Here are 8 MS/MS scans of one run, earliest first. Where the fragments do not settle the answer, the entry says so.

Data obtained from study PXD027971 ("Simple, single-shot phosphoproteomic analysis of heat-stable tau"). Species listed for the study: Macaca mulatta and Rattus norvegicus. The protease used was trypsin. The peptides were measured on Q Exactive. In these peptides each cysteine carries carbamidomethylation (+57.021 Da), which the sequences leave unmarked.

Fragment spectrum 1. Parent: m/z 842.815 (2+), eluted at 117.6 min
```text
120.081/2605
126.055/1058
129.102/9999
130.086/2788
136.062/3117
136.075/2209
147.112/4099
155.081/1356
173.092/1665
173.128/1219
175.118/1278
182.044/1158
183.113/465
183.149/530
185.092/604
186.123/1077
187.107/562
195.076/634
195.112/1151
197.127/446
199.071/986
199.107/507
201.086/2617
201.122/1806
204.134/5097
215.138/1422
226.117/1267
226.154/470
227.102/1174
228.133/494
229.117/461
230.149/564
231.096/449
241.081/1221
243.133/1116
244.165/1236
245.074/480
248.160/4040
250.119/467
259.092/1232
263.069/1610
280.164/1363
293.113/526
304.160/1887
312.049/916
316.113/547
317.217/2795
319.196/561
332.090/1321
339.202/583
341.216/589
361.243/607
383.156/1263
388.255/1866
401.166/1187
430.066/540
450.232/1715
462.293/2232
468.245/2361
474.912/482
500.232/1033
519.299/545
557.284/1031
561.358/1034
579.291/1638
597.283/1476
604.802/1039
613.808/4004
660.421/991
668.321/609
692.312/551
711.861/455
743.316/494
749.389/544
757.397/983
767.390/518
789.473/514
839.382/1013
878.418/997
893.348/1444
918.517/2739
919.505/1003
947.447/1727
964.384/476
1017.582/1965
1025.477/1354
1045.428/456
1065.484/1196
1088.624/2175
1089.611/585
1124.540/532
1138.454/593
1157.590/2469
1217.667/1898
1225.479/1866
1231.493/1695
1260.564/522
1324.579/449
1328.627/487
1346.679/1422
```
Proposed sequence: DM(+15.99)S(+79.97)PLS(+79.97)ETEMALGK (firm)
Peak identities:
129.102 y1-H2O
204.134 y2
147.112 y1
317.217 y3
130.086 y1-NH3
1157.590 y11-H3PO4
388.255 y4
947.447 y9-H3PO4
579.291 y11-H3PO4++
263.069 b2
332.090 b3-H3PO4
186.123 y2-H2O
878.418 y8
199.071 b2-CH4SO
187.107 y2-NH3
519.299 y5
749.389 y7
430.066 b3
1045.428 y9
1324.579 y12-H3PO4

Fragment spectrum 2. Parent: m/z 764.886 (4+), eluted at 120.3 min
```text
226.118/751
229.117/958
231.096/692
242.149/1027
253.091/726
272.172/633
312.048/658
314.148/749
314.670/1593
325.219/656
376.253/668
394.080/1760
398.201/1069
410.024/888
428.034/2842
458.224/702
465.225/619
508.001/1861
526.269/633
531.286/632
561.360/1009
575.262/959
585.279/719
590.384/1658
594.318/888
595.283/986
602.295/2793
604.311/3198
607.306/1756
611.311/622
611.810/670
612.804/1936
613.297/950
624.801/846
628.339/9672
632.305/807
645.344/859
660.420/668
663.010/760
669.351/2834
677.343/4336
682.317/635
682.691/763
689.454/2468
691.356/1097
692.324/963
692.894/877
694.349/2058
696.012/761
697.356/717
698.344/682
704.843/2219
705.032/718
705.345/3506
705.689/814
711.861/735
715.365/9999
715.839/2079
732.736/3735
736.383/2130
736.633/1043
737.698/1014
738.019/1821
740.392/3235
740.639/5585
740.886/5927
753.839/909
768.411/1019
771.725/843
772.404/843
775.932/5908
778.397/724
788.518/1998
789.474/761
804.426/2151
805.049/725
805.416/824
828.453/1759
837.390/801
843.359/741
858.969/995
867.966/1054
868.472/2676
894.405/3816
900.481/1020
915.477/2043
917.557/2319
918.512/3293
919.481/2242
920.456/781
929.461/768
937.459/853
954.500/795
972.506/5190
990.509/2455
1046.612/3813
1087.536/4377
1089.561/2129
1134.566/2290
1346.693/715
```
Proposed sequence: LQGLHRQPGLRQPS(+79.97)PSHDGSLSPLQDR (good)
Peak identities:
715.365 y6
628.339 y5
740.886 prec-H3PO4++++ M+2
775.932 b14-H3PO4++
740.639 prec-H3PO4++++ M+1
972.506 y9
1087.536 y10
705.345 y13++ M+1
740.392 prec-H3PO4++++
704.843 y13++
915.477 y8
612.804 y11++
828.453 y7
314.670 y5++
867.966 b16-H3PO4++
242.149 b2
692.894 b12++
954.500 y9-H2O
697.356 y6-H2O
698.344 y6-NH3
531.286 y4
611.311 y5-NH3

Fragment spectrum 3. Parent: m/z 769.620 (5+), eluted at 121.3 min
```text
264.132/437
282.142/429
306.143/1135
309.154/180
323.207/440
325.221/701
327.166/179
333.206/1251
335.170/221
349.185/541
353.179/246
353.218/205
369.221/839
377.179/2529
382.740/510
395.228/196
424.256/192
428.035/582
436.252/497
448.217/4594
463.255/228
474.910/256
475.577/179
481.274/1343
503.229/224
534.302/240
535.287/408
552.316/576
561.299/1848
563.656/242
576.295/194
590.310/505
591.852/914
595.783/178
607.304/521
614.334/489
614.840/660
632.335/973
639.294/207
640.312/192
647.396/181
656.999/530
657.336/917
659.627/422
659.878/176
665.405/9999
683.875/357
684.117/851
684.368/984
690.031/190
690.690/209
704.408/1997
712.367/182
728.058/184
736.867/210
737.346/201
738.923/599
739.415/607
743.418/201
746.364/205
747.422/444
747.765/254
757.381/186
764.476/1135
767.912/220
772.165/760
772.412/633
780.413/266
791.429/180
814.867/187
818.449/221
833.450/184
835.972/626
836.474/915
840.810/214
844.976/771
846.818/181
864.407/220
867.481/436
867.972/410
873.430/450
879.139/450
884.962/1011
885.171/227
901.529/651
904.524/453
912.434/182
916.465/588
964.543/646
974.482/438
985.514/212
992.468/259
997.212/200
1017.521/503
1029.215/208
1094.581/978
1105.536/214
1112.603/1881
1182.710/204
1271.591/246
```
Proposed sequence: (-17.03)-QPPAALAKPPGTPPSLGTSPVKPPS(+79.97)PGAPALHVPAKPPR (good)
Protein: Caskin-1 (CASKIN1, F6QHA2)
Peak identities:
665.405 y6
448.217 b5
377.179 b4
704.408 y14++
1112.603 b12
561.299 b6
333.206 y6++
306.143 b3
764.476 y7
884.962 y17++
1094.581 b12-H2O
632.335 b7
836.474 y17-H3PO4++ M+1
591.852 y11++
369.221 y3
325.221 internal PVK
901.529 y8
835.972 y17-H3PO4++
738.923 y15-H3PO4++
349.185 a4
382.740 y7++
590.310 y17+++
879.139 y26+++
323.207 internal KPP
264.132 internal PPS-H2O
282.142 internal PPS
353.179 internal PPGT
353.218 internal PAAL
1182.710 y11
395.228 internal PPSL
424.256 internal PAALA

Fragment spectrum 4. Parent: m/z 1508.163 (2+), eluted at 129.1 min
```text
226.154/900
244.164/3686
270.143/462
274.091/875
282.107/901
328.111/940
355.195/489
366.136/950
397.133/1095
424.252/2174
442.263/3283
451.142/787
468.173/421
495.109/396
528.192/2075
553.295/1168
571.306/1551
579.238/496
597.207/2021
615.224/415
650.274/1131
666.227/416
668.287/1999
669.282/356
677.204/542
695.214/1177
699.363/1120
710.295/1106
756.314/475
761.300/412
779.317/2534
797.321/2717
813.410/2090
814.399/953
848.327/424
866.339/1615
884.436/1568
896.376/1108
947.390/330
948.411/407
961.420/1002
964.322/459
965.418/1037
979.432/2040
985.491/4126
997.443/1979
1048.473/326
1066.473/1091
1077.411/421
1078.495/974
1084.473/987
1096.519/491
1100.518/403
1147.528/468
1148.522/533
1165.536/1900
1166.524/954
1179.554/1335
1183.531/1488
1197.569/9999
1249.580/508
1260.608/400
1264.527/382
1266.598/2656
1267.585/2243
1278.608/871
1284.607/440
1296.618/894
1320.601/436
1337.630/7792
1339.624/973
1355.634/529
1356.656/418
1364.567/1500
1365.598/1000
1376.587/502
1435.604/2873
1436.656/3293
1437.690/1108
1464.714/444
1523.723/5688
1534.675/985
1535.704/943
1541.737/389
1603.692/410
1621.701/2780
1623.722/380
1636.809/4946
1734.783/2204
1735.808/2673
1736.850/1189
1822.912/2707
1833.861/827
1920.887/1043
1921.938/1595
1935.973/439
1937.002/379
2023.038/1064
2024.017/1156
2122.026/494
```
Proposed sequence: SLS(+79.97)PDDAESLSVLSVAS(+79.97)PDTANQEPTPK (good) or S(+79.97)LSPDDAESLSVLSVAS(+79.97)PDTANQEPTPK (speculative)
Peak identities for the leading candidate:
1197.569 y11
1337.630 y13-H3PO4
1523.723 y15-H3PO4
1636.809 y16-H3PO4
985.491 y9
244.164 y2
442.263 y4
1435.604 y13
1621.701 y15
797.321 b8-H3PO4
1822.912 y18-H3PO4
1266.598 y12-H3PO4
1734.783 y16
424.252 y4-H2O
813.410 y7
528.192 internal PDDAE
668.287 b7-H3PO4
997.443 b10-H3PO4
884.436 y8
571.306 y5
1364.567 y12
1179.554 y11-H2O
553.295 y5-H2O
699.363 y6
2023.038 y20-H3PO4
1920.887 y18
1084.473 b11-H3PO4
1534.675 y14
328.111 internal PDD
226.154 y2-H2O
1296.618 b13-H3PO4
1833.861 y17
1376.587 b13-H2O
270.143 b3-H3PO4
964.322 b9-H2O
1077.411 b10-H2O
615.224 internal PDDAES
1603.692 y15-H2O
1100.518 y10
495.109 internal S(+79.97)PDD

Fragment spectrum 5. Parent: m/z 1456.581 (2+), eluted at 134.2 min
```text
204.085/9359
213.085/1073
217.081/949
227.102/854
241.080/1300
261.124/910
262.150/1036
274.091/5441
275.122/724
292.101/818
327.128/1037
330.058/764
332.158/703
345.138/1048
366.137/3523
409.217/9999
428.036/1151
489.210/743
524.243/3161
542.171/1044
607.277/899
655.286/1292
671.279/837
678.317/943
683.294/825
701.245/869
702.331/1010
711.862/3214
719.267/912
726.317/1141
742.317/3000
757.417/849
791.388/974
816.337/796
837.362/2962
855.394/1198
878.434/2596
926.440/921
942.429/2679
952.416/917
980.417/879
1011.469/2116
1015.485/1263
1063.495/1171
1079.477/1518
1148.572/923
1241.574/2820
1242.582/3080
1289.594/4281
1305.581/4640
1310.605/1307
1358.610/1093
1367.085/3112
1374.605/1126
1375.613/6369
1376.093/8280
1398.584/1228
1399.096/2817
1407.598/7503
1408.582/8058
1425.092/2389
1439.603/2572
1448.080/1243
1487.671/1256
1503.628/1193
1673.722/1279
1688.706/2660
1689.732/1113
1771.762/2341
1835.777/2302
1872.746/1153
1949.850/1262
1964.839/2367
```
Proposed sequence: SEQSSMSIEFGQES(+79.97)PEHSLAM(+15.99)DFSR (good)
Peak identities:
409.217 y3
1408.582 y12-CH4SO
1407.598 prec-H3PO4++
1305.581 y11
524.243 y4
742.317 y6
942.429 y8
878.434 y8-CH4SO
1964.839 y17-H3PO4
1835.777 y16-H3PO4
1015.485 y9-CH4SO
1448.080 prec-NH3++
855.394 y7
1872.746 b17-H3PO4
1374.605 y12-H3PO4
345.138 b3
327.128 b3-H2O
262.150 y2
217.081 b2
678.317 y6-CH4SO
719.267 b7-H2O
607.277 y5-CH4SO
671.279 y5

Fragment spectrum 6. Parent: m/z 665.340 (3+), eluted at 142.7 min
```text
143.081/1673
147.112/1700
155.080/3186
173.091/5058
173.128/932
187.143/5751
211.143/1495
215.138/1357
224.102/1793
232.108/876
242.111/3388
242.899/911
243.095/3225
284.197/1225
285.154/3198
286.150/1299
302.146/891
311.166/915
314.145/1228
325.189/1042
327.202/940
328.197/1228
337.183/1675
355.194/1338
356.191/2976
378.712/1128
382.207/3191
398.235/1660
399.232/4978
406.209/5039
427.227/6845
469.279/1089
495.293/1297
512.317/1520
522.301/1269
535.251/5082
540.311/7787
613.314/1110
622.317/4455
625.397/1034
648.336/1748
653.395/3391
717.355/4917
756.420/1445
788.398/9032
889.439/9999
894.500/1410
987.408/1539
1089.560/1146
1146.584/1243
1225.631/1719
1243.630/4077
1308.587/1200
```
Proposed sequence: AAGGGLILPGSLTAS(+79.97)LECVK (firm)
Protein: APC membrane recruitment protein 2 (AMER2, F7HQM9)
Peak identities:
889.439 y8-H3PO4
788.398 y7-H3PO4
540.311 b7
427.227 b6
187.143 internal LT-CO
535.251 y4
173.091 internal TA
406.209 y3
399.232 a6
717.355 y6-H3PO4
622.317 y12-H3PO4++
1243.630 y12-H3PO4
653.395 b8
242.111 internal PGS
285.154 internal GGGL
155.080 internal PG
224.102 internal PGS-H2O
648.336 y5
147.112 y1
143.081 b2
987.408 y8
512.317 a7
211.143 internal LP
894.500 b11
215.138 internal LT
355.194 internal LPGS
286.150 a5
522.301 b7-H2O
1146.584 y11-H3PO4
314.145 b5
284.197 internal GLI
1089.560 y10-H3PO4
625.397 a8

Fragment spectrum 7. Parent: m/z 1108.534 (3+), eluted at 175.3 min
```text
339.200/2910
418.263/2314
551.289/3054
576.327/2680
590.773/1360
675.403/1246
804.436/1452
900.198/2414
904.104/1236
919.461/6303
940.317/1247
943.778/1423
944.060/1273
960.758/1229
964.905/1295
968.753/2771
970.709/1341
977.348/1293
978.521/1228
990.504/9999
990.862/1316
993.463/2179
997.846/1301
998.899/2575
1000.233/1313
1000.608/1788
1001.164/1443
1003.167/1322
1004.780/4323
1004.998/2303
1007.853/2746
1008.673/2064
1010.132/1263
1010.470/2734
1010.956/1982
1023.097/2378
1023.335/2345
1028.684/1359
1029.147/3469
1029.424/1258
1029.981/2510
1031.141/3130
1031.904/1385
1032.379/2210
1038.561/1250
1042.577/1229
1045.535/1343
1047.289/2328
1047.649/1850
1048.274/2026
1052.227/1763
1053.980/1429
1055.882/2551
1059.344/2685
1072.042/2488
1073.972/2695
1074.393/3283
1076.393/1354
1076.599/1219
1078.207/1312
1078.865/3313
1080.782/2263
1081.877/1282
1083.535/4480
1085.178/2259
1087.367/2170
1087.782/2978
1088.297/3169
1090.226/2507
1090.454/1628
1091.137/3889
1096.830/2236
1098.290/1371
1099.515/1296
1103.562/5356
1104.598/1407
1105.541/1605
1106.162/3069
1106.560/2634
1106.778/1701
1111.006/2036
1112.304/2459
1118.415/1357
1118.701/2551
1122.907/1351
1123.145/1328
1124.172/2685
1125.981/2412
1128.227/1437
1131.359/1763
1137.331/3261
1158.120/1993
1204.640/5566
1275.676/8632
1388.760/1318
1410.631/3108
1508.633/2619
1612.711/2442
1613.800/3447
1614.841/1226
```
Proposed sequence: HLSNVSSTGSIDMVDS(+79.97)PQLATLADEVSASLAK (tentative) or HLSNVS(+79.97)STGSIDMVDSPQLATLADEVSASLAK (speculative) or HLSNVSS(+79.97)TGSIDMVDSPQLATLADEVSASLAK (speculative) or HLSNVSSTGS(+79.97)IDMVDSPQLATLADEVSASLAK (speculative)
Peak identities for the leading candidate:
990.504 y10
1275.676 y13
919.461 y9
1204.640 y12
1083.535 b11
1410.631 b14-H2O
551.289 b5
339.200 internal PQL
576.327 y6
1072.042 y21-H3PO4++
1612.711 b16-H3PO4
418.263 y4
1111.006 b21++
804.436 y8
590.773 b12-H2O++
1388.760 y14
675.403 y7

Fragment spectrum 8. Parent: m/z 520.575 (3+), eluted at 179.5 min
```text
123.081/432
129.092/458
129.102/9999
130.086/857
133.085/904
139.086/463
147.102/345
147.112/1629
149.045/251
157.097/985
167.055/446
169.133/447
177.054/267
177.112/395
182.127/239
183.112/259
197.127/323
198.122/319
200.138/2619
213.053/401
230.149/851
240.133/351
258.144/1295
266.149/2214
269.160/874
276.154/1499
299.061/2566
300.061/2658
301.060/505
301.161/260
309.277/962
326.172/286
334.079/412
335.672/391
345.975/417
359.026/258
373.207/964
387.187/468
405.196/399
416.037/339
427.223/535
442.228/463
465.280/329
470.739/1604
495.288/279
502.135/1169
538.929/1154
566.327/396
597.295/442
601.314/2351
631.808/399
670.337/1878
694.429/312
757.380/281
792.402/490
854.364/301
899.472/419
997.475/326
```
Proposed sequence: AKS(+79.97)PVTKS(+79.97)PVEEK (firm)
Peak identities:
129.102 y1-H2O
200.138 b2
601.314 y5
670.337 y6-H3PO4
147.112 y1
276.154 y2
258.144 y2-H2O
269.160 b3-H3PO4
130.086 y1-NH3
792.402 b7
387.187 y3-H2O
597.295 y10++
899.472 y8-H3PO4
405.196 y3
631.808 y11-H3PO4++
566.327 b6-H3PO4
335.672 y6-H3PO4++
465.280 b5-H3PO4
694.429 b7-H3PO4
326.172 internal PVE
301.161 y5++
183.112 b2-NH3
182.127 b2-H2O